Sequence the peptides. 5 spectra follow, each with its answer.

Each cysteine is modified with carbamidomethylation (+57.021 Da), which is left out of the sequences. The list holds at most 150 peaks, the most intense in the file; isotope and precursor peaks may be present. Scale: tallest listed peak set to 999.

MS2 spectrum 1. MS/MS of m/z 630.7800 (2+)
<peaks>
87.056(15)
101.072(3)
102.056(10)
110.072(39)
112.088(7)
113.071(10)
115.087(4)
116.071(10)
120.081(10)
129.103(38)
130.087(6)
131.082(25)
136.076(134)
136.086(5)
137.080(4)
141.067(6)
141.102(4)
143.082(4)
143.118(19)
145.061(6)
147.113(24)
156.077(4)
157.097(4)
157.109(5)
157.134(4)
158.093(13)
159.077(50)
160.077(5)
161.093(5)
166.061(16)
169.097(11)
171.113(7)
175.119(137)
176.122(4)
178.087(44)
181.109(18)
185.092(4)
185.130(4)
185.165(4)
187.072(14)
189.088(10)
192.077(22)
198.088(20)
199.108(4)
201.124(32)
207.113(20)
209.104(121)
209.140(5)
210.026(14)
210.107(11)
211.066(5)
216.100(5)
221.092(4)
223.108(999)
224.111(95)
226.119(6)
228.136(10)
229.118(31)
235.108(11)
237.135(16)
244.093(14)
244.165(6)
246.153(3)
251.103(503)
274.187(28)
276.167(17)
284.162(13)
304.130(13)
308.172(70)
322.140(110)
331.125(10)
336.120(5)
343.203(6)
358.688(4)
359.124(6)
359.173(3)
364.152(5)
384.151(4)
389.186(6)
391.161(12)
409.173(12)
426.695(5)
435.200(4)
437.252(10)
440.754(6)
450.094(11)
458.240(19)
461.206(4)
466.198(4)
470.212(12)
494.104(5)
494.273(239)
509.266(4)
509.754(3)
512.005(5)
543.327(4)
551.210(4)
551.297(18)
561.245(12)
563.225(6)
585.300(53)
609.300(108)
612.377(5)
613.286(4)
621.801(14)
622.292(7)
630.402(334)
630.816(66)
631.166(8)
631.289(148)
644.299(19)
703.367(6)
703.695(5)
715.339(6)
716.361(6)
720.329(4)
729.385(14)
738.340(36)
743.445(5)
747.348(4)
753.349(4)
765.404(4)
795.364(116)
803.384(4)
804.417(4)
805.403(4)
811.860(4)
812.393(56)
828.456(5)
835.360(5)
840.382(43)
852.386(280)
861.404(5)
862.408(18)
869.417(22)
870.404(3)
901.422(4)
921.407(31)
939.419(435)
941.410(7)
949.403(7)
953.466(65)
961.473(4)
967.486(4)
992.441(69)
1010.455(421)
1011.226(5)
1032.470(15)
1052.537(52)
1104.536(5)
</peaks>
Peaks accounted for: y1 +R (175.119) | y2 +V (274.187) | y3 +Y (437.252) | y4 +G (494.273) | y5 +D (609.300) | y6 +E (738.340) | y7 +G (795.364) | y8 +G (852.386) | y8^2 (426.695) | y9 +S (939.419) | y9^2 (470.212) | y10 +A (1010.455) | b2 +SY (251.103) | b3 +A (322.140) | b4 +S (409.173) | b5 +G (466.198) | y1-18 (157.109) | y1-17 (158.093) | y6-18 (720.329) | y8-17 (835.360) | y9-18 (921.407) | y9-18^2 (461.206) | y10-18 (992.441) | b3-18 (304.130) | b4-18 (391.161) | a2 (223.108) | AS-28 internal (131.082) | AS-18 internal (141.067) | SG internal (145.061) | AS internal (159.077) | GE internal (187.072) | ASG-18 internal (198.088) | YA-28 internal (207.113) | ASG internal (216.100) | GY internal (221.092) | YA internal (235.108) | GGE internal (244.093) | SGGE internal (331.125) | DGY internal (336.120) | immonium E (102.056) | immonium R-17 (112.088) | immonium Y (136.076) | immonium Y+i (137.080) | y1+i (176.122) | a2+i (224.111)
Top hit: SYASGGEDGYVR
Match confidence: very strong, 99%
Not ruled out: none found

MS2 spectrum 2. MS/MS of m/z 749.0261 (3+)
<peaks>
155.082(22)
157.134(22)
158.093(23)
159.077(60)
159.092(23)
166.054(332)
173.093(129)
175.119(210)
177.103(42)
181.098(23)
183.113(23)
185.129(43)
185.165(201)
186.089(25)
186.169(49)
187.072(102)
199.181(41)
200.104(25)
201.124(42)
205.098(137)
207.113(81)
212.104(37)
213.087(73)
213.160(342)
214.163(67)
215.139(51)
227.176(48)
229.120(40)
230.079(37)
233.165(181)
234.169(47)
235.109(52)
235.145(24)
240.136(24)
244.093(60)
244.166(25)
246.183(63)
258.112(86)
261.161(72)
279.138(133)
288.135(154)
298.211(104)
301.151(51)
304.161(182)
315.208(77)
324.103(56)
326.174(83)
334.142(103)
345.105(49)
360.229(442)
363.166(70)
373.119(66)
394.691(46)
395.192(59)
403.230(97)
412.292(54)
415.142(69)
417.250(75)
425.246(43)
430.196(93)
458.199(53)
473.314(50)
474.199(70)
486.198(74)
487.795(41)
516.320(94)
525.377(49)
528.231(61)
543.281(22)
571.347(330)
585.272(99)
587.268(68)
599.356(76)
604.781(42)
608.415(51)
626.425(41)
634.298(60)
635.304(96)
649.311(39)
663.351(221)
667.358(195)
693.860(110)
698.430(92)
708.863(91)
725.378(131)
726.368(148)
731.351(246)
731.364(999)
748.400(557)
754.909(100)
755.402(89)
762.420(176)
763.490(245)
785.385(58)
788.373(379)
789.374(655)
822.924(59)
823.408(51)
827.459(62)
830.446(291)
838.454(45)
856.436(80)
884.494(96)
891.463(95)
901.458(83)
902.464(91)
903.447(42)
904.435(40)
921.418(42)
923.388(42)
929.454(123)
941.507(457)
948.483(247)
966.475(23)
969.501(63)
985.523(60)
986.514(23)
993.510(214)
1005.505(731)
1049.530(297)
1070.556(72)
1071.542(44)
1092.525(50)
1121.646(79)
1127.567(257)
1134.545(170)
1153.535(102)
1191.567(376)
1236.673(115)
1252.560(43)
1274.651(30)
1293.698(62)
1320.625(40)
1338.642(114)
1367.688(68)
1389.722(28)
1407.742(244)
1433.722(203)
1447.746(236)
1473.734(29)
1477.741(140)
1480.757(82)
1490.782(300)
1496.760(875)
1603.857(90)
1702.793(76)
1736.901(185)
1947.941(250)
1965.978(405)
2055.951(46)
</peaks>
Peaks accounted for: y2 +VK (246.183) | y5 +PDI (571.347) | y7 +VC (830.446) | y8 +Y (993.510) | y9 +C (1153.535) | y13 (1702.793) | b2 +TA (173.093) | b3 +Q (301.151) | b4 +E (430.196) | b5 +I (543.281) | b8 +KEE (929.454) | b9 +Y (1092.525) | b10 +C (1252.560) | y16-17 (2055.951) | b2-18 (155.082)
Top hit: TAQEIKEEYCYVCPDIVK
Match confidence: strong, 90%
Not ruled out: none found

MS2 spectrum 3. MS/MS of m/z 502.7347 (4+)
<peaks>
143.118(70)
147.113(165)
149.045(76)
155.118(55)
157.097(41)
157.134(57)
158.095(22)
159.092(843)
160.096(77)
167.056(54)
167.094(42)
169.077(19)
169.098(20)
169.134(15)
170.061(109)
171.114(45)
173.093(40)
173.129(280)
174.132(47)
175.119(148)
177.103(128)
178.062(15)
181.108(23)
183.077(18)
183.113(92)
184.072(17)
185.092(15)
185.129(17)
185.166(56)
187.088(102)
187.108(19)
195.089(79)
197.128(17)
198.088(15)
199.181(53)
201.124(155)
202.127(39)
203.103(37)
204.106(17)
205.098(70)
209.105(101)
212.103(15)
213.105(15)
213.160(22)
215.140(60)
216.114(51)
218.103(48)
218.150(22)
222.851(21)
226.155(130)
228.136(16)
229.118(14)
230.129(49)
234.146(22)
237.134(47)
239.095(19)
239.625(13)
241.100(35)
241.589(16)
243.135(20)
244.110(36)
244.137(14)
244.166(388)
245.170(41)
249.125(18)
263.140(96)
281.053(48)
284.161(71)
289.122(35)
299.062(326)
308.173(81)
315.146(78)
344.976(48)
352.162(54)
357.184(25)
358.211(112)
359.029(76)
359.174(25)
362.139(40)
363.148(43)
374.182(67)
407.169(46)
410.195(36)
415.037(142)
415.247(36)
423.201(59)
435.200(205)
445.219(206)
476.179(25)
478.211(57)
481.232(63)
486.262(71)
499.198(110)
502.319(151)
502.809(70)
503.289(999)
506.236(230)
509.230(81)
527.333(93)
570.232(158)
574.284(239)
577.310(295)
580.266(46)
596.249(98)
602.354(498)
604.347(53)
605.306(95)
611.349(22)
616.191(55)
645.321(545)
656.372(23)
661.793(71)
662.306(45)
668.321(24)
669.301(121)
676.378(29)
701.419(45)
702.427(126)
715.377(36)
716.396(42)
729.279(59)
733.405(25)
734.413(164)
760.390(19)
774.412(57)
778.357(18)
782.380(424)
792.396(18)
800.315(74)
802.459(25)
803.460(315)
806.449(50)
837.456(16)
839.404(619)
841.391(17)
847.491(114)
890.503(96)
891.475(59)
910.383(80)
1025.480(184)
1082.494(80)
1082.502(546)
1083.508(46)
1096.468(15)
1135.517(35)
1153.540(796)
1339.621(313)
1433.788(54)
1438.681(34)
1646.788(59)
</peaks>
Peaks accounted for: y1 +K (147.113) | y2 +P (244.166) | y3 +N (358.211) | y5 +SE (574.284) | y6 +A (645.321) | y7 +H (782.380) | y8 +G (839.404) | y9 +W (1025.480) | y10 +G (1082.502) | y11 +A (1153.540) | y12 +W (1339.621) | y13 +V (1438.681) | y15 +HA (1646.788) | b3 +M(+15.99)DV (362.139) | b4 +H (499.198) | b5 +A (570.232) | b6 +V (669.301) | y2-18 (226.155) | b4-64 (435.200) | b4-18^2 (241.100) | b5-64 (506.236) | b6-64 (605.306) | AV-28 internal (143.118) | GH-28 internal (167.094) | AV internal (171.114) | HA-28 internal (181.108) | GH internal (195.089) | HA internal (209.105) | NP internal (212.103) | GW-28 internal (216.114) | VH internal (237.134) | GW internal (244.110) | VHA internal (308.173) | WAG internal (315.146) | DVH internal (352.162) | DVHA internal (423.201) | immonium W (159.092) | immonium W+i (160.096) | y2+i (245.170) | y10+i (1083.508)
Top hit: M(+15.99)DVHAVWAGWGHASENPK
Match confidence: very strong, 99%
Not ruled out: none found

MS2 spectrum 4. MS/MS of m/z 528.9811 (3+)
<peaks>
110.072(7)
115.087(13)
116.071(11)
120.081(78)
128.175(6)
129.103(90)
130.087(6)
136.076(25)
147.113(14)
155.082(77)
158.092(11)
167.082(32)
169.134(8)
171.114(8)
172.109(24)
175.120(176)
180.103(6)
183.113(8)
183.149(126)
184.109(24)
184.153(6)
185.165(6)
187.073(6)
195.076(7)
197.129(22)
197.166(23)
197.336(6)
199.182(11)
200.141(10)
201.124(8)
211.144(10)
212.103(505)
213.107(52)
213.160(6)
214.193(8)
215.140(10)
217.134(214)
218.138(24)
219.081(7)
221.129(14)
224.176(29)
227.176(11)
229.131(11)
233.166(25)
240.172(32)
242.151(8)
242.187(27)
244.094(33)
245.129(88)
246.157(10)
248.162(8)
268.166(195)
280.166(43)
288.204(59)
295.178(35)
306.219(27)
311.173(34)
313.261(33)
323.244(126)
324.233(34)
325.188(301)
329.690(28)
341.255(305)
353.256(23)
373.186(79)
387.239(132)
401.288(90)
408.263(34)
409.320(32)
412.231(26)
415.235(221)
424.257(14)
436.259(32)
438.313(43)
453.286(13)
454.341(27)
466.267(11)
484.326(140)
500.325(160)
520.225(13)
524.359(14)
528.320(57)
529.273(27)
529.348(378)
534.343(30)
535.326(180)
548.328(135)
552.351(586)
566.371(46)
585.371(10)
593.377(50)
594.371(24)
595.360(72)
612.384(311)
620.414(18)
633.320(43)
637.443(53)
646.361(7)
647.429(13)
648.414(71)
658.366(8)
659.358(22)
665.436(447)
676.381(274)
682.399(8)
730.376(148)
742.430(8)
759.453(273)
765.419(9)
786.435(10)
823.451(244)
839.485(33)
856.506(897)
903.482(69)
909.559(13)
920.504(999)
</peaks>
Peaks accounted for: y1 +R (175.120) | y2 +L (288.204) | y3 +L (401.288) | y4 +M(+15.99) (548.328) | y5 +Q (676.381) | y6 +F (823.451) | y6^2 (412.231) | y7 +P (920.504) | b2 +KL (242.187) | b3 +V (341.255) | b4 +P (438.313) | b5 +N (552.351) | b6 +I (665.436) | b8 +PF (909.559) | y1-17 (158.092) | y4-64 (484.326) | y5-64 (612.384) | y5-17 (659.358) | y6-64 (759.453) | y7-64 (856.506) | y7-17 (903.482) | b2-18 (224.176) | b3-18 (323.244) | b3-17 (324.233) | b4-17^2 (211.144) | b5-18 (534.343) | b5-17 (535.326) | b5-17^2 (268.166) | b6-18 (647.429) | b6-17 (648.414) | a2 (214.193) | a3 (313.261) | a5 (524.359) | a6 (637.443) | VP-28 internal (169.134) | PN-28 internal (184.109) | LV-28 internal (185.165) | VP internal (197.129) | LL-28 internal (199.182) | PN internal (212.103) | LV internal (213.160) | PF-28 internal (217.134) | LL internal (227.176) | PF internal (245.129) | VPN internal (311.173) | PNI internal (325.188) | PFQ internal (373.186) | LVPN internal (424.257) | PFQM(+15.99) internal (520.225) | immonium F (120.081) | PN internal+i (213.107) | PF-28 internal+i (218.138)
Top hit: KLVPNIPFQM(+15.99)LLR
Match confidence: very strong, 99%
Not ruled out: none found

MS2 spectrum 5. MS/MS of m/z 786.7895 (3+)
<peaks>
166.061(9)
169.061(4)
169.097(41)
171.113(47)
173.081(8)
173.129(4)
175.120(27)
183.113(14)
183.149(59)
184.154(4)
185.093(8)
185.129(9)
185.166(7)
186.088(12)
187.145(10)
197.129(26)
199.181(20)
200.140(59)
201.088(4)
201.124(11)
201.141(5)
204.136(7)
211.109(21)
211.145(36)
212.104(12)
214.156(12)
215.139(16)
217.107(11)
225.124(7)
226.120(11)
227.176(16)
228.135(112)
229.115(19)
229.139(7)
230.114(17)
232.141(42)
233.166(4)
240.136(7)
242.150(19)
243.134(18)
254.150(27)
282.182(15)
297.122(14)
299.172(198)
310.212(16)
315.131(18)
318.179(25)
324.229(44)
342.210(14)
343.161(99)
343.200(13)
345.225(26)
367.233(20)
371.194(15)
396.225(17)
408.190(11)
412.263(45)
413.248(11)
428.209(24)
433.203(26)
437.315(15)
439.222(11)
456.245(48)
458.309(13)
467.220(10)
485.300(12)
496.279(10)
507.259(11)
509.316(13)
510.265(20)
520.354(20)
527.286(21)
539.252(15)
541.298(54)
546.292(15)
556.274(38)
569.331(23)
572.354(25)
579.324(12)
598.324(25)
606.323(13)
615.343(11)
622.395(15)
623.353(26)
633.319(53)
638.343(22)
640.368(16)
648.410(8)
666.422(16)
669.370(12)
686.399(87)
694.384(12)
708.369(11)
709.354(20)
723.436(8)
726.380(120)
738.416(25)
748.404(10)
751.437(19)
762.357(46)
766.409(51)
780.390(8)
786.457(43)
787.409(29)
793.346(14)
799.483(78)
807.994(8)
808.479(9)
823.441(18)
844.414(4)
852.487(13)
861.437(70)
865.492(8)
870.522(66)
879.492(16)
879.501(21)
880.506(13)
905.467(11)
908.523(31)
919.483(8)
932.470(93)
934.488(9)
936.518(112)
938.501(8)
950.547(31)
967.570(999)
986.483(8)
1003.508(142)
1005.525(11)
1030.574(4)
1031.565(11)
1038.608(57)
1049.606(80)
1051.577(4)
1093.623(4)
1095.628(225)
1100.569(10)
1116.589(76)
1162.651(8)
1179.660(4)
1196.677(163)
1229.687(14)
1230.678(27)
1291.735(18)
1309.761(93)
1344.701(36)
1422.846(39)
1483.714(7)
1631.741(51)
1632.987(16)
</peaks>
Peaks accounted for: y1 +R (175.120) | y2 +G (232.141) | y3 +L (345.225) | y4 +L (458.309) | y5 +N (572.354) | y6 +N (686.399) | y7 +L (799.483) | y8 +A (870.522) | y9 +P (967.570) | y10 +A (1038.608) | y11 +G (1095.628) | y12 +T (1196.677) | y13 +L (1309.761) | y14 +I (1422.846) | y16 +PI (1632.987) | b2 +AV (171.113) | b3 +Q (299.172) | b4 +I (412.263) | b5 +E (541.298) | b6 +G (598.324) | b7 +Q (726.380) | b8 +P (823.441) | b9 +I (936.518) | b10 +I (1049.606) | y6-17 (669.370) | y9-17 (950.547) | y12-17 (1179.660) | y16-18^2 (807.994) | y16-17^2 (808.479) | b7-18 (708.369) | b7-17 (709.354) | b9-17 (919.483) | a9 (908.523) | AP internal (169.097) | PI-28 internal (183.149) | AL internal (185.129) | GQ internal (186.088) | LT-28 internal (187.145) | LT-18 internal (197.129) | II-28 internal (199.181) | VQ-28 internal (200.140) | PI internal (211.145) | TGA-18 internal (212.104) | QI-28 internal (214.156) | LT internal (215.139) | IE-18 internal (225.124) | QP internal (226.120) | II internal (227.176) | VQ internal (228.135) | TGA internal (230.114) | APA internal (240.136) | QI internal (242.150) | IE internal (243.134) | PAL internal (282.182) | EGQ-18 internal (297.122) | EGQ internal (315.131) | PII internal (324.229) | LTGA internal (343.200) | QIE internal (371.194) | GQPI internal (396.225) | PIIL internal (437.315) | PALNN internal (510.265) | PALNNL internal (623.353) | PI-28 internal+i (184.154) | VQ-28 internal+i (201.141) | VQ internal+i (229.139)
Top hit: AVQIEGQPIILTGAPALNNLLGR
Match confidence: very strong, 99%
Not ruled out: none found

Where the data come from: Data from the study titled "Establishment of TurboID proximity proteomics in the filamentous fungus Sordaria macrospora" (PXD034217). Species of origin: Sordaria macrospora. Proteins were digested with trypsin. Acquisition instrument: Q Exactive HF. Peaks come from MaxQuant's processed lists, in which most multiply charged fragments are given as 1+.